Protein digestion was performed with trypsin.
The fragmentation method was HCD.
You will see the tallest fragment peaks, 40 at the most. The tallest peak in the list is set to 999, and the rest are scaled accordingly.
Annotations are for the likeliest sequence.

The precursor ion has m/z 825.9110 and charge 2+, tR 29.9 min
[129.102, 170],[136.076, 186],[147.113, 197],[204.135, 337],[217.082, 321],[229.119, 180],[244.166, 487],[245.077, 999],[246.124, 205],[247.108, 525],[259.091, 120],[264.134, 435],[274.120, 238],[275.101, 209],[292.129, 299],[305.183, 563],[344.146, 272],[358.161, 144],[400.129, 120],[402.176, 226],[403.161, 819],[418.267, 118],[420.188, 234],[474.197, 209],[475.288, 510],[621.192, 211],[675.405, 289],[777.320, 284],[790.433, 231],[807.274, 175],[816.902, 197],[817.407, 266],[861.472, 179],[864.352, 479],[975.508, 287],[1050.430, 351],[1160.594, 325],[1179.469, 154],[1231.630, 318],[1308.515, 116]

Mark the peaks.
y1 +K (147.113) | y2 +G (204.135) | y3 +T (305.183) | y4 +L (418.267) | y5 +G (475.288) | y7 +SL (675.405) | y8 +D (790.433) | y9 +A (861.472) | y10 +N (975.508) | y12 +GQ (1160.594) | y13 +A (1231.630) | b2 +QY (292.129) | b3 +Q (420.188) | y1-H2O (129.102) | b2-H2O (274.120) | b2-NH3 (275.101) | b3-H2O (402.176) | b3-NH3 (403.161) | b4-NH3 (474.197) | a2 (264.134) | p-H2O++ (816.902) | immonium Y (136.076) | p-H2O++ M+1 (817.407)

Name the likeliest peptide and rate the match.
QYQAGQNADSLGLTGK
Match confidence: firm, 99%

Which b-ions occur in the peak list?
b2 and b3.

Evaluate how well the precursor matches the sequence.
theoretical_mz=825.9077; error=+4.0 ppm.

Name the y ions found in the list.
y1, y2, y3, y4, y5, y7, y8, y9, y10, y12 and y13.